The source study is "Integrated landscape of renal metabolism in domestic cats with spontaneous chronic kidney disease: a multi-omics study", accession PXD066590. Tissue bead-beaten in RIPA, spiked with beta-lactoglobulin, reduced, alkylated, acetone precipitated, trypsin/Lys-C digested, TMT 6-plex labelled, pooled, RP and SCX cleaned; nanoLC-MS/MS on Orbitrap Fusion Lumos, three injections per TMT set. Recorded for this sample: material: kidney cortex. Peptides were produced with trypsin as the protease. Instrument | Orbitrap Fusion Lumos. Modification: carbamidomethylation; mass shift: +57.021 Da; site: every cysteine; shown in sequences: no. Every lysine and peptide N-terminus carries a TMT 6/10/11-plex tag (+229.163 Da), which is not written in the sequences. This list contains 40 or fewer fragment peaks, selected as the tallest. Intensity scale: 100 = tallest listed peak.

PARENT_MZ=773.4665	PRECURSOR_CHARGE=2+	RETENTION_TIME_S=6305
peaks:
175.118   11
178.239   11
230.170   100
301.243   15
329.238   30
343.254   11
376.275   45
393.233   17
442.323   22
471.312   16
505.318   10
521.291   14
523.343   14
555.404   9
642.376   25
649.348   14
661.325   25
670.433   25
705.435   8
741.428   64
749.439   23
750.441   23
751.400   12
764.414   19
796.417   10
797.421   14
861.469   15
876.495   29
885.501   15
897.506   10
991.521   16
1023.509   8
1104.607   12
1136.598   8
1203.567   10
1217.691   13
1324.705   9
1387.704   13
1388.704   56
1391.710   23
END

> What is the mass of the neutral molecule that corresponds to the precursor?
Multiplying (m/z − 1.00728) by 2 gives a neutral mass of 1544.918 Da.

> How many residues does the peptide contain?
Number of residues: 10.

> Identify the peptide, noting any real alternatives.
VILN[Deamidated]GNSLEK (confidence 99%)

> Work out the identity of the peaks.
- 230.170: cleaved tag
- 301.243: a(1)
- 329.238: b(1)
- 376.275: y(1)
- 442.323: b(2)
- 505.318: y(2)
- 555.404: b(3)
- 670.433: b(4)
- 705.435: y(4)
- 876.495: y(6)
- 991.521: y(7)
- 1104.607: y(8)
- 1217.691: y(9)